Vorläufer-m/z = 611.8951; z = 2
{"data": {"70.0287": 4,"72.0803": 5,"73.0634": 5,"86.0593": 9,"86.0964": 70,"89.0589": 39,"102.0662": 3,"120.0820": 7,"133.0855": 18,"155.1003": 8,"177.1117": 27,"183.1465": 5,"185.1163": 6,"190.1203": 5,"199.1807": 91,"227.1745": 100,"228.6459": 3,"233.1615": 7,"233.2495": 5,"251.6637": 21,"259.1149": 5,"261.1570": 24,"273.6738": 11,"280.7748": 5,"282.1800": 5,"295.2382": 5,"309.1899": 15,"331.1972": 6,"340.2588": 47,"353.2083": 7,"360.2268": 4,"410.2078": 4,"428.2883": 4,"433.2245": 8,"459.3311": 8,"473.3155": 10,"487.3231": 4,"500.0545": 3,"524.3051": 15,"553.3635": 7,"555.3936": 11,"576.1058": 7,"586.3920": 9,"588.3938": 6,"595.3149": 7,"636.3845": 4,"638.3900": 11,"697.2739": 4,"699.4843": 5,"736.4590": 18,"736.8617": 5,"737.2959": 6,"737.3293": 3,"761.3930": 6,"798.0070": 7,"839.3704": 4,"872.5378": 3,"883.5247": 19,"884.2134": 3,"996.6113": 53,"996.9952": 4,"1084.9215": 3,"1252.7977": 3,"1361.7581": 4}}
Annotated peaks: y4 at 524.3051 | y6 at 736.4590 | y7 at 883.5247 | y8 at 996.6113 | b2 at 227.1745 | b3 at 340.2588 | b4 at 487.3231 | b5 at 586.3920 | b6 at 699.4843 | a2 at 199.1807 | a4 at 459.3311 | internal LF-CO at 233.1615 | internal LF at 261.1570 | internal LFV at 360.2268 | imm. V at 72.0803 | imm. L/I at 86.0964 | imm. F at 120.0820
Ranking:
1. ILLFVITLYK (confidence 95%)
Modifications: none; Calculated monoisotopic mass: 1221.7737 Da; Mass error: +1.6 ppm; Cleavages seen: 5 of 9; Taxon: Equus caballus

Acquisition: Organism: Equus caballus. Sample details: material: spermatozoa; method: reversed-phase UHPLC, positive ESI, Q-TOF, auto MS/MS, label-free. The digesting enzyme was trypsin. The spectra were recorded with CID fragmentation.